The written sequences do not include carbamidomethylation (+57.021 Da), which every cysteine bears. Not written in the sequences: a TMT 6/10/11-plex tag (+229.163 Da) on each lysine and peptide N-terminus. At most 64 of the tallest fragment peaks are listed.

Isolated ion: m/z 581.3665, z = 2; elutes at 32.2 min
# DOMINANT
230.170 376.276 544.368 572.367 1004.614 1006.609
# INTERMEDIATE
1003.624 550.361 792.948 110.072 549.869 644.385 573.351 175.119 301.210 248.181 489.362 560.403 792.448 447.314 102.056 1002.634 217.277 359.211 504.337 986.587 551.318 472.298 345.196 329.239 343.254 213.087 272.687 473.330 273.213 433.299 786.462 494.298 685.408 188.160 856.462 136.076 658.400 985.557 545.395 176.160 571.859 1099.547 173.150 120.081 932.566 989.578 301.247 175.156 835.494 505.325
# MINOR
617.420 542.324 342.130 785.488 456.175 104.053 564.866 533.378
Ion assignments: intact tag = 230.170; b1+ = 345.196; y1+ = 376.276; y2+ = 433.299; y3+ = 504.337; p-H2O++ = 572.367; y4+ = 617.420; b4+ = 658.400; b6+ = 786.462
Call: DSLLAGK
ID confidence: firm
Chemical formula: C46[13C]8H94N10[15N]2O15; Calculated mass: 1160.7171 Da; Observed mass: 1160.718 Da; Order not shown by the fragments: S2-L3

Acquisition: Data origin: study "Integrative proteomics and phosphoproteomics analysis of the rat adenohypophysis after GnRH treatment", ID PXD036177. Sample origin: Rattus norvegicus. Recorded for this sample: material: adenohypophysis; multiplexed conditions: negative control and GnRH (gonadorelin) treated. Enzyme used for proteolysis: trypsin. Recorded with HCD fragmentation (instrument: Q Exactive HF).